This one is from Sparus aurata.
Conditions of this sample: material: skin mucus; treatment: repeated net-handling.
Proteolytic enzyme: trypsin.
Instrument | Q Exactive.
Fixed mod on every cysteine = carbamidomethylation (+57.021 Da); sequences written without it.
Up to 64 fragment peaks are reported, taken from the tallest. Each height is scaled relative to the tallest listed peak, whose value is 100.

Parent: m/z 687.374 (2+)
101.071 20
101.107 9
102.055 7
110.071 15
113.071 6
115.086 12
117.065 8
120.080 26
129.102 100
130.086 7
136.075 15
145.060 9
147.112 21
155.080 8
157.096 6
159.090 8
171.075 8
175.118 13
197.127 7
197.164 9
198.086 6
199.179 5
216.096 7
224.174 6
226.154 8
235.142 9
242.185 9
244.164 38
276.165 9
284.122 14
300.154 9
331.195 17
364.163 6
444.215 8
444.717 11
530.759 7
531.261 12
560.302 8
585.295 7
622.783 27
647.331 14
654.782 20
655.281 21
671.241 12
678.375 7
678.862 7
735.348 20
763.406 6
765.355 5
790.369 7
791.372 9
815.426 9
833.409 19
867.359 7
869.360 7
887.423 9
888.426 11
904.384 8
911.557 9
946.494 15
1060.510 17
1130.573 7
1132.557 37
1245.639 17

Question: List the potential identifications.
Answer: KLGELWSTQSPK (prob. 99%)

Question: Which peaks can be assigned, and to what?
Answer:
y1	147.112
y2	244.164
y3	331.195
y5	560.302
y6	647.331
y7	833.409
y8	946.494
y10	1132.557
y11	1245.639
b2	242.185
b10	1130.573
y1-18	129.102
y1-17	130.086
y2-18	226.154
b2-18	224.174
a1	101.107
p-17^2	678.862
int LGE	300.154
immonium Q	101.071
immonium E	102.055
immonium W	159.090

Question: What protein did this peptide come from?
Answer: High mobility group protein B2 (HMGB2, A0A671UQI4), residues 128 to 139.